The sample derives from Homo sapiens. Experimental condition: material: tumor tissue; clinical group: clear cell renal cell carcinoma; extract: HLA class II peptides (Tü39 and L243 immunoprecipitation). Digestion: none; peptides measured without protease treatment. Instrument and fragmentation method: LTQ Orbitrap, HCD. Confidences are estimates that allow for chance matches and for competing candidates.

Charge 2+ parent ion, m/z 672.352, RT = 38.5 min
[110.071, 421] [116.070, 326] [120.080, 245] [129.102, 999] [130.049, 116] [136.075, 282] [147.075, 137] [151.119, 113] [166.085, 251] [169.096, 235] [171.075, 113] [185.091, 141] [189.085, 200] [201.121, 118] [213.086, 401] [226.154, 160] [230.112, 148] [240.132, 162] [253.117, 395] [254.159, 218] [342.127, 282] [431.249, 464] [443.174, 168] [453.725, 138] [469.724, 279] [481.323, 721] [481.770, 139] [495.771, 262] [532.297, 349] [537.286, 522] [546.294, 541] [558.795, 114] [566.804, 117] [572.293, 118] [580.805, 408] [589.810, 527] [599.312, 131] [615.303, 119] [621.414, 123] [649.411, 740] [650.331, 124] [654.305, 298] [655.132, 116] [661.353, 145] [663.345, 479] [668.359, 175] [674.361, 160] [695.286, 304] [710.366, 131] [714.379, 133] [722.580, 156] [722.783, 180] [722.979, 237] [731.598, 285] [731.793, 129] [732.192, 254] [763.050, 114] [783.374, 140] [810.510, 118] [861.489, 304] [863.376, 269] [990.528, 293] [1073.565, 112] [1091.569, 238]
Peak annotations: 166.085 y1+ +F | 253.117 y2+ +S | 695.286 y6+ | 863.376 y8+ +PA | 254.159 b2+ +PR | 481.323 b4+ +VK | 649.411 b6+ +PA | 861.489 b8+ +PD | 431.249 b8++ | 990.528 b9+ +E | 495.771 b9++ | 1091.569 b10+ +T | 546.294 b10++ | 589.810 b11++ +S | 615.303 y11-NH3++ | 1073.565 b10-H2O+ | 537.286 b10-H2O++ | 580.805 b11-H2O++ | 621.414 a6+ | 663.345 precursor-H2O++ | 169.096 int PA | 171.075 int TS-H2O | 185.091 int PD-CO | 189.085 int TS | 213.086 int PD | 226.154 int KP | 342.127 int PDE | 443.174 int PDET | 120.080 F immonium
Rank 1: PRVKPAPDETSF 0.99
PTMs: none; Calculated mass: 1342.6881 Da; Intensity explained: 57%; Species: Homo sapiens; Measured neutral mass: 1342.689 Da; Order taken from the database: P1-R2, V3-K4, P5-A6, P7-D8